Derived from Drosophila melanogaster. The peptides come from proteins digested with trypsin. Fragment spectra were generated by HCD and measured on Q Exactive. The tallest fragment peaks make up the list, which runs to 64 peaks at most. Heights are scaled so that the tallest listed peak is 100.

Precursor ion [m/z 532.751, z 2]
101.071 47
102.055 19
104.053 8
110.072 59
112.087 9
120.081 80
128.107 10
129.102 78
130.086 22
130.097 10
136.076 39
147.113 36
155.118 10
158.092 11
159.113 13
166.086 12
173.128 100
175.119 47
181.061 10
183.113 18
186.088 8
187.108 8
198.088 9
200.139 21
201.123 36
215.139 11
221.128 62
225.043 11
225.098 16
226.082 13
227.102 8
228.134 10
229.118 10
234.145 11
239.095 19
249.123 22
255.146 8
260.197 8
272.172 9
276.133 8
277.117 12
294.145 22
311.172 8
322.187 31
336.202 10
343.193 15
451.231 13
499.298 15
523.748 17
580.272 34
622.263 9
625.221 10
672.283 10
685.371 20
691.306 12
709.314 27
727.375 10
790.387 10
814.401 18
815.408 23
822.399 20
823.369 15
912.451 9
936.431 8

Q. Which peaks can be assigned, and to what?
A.
175.119: y1
322.187: y2
451.231: y3
580.272: y4
709.314: y5
822.399: y6
158.092: y1-17
691.306: y5-18
225.098: b2-18
226.082: b2-17
101.071: a1
523.748: prec-18^2
102.055: E immonium
112.087: R-17 immonium
120.081: F immonium

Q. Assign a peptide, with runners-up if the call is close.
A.
#1 QNLEEEFR: 0.90